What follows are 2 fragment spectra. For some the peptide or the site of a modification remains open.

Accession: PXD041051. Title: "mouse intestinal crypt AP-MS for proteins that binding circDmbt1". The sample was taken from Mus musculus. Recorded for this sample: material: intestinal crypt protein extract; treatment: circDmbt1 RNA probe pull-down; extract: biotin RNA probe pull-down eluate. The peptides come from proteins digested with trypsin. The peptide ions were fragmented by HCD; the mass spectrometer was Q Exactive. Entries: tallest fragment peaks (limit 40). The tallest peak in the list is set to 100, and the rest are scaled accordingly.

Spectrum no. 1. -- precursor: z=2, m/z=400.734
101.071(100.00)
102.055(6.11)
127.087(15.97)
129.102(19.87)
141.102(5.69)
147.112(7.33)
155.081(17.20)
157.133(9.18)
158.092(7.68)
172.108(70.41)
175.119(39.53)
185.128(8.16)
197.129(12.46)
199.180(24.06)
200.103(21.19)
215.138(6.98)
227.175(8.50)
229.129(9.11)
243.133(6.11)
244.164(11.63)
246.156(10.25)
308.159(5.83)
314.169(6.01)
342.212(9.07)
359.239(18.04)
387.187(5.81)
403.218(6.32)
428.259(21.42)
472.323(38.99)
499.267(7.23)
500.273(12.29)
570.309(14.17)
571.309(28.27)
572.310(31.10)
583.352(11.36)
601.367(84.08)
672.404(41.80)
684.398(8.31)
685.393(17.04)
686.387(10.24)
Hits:
1. [Carbamidomethyl]-AAEILAR	low
2. AQEILAR	very low
Peak labels under the best match: y1 175.119 | y2 246.156 | y3 359.239 | y4 472.323 | y5 601.367 | y6 672.404 | b2 200.103 | y1-NH3 158.092 | y2-NH3 229.129 | y3-NH3 342.212 | y5-H2O 583.352 | a1 101.071 | a2 172.108 | int. LA-CO 157.133 | int. LA 185.128 | int. IL-CO 199.180 | int. EI-CO 215.138 | int. IL 227.175 | int. EI 243.133 | int. AEI 314.169 | Imm-E 102.055

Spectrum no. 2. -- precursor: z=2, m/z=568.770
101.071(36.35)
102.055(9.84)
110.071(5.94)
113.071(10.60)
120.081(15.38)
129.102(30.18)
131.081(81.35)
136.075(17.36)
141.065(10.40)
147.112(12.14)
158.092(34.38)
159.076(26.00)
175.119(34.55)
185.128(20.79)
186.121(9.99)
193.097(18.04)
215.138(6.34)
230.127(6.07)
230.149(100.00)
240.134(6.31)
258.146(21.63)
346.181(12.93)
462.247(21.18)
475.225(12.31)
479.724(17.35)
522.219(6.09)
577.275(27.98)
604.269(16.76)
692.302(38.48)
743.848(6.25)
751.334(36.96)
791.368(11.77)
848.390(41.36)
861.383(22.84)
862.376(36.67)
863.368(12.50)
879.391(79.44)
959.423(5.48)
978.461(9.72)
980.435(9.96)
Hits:
1. [Carbamidomethyl]-TVQFEENGR	moderate
Peak labels: y1 175.119 | y3 346.181 | y4 475.225 | y5 604.269 | y6 751.334 | y7 879.391 | y8 978.461 | b1 159.076 | b2 258.146 | b6 791.368 | y1-NH3 158.092 | y7-H2O 861.383 | y7-NH3 862.376 | b2-H2O 240.134 | a1 131.081 | a2 230.149 | Imm-Q 101.071 | Imm-E 102.055 | Imm-F 120.081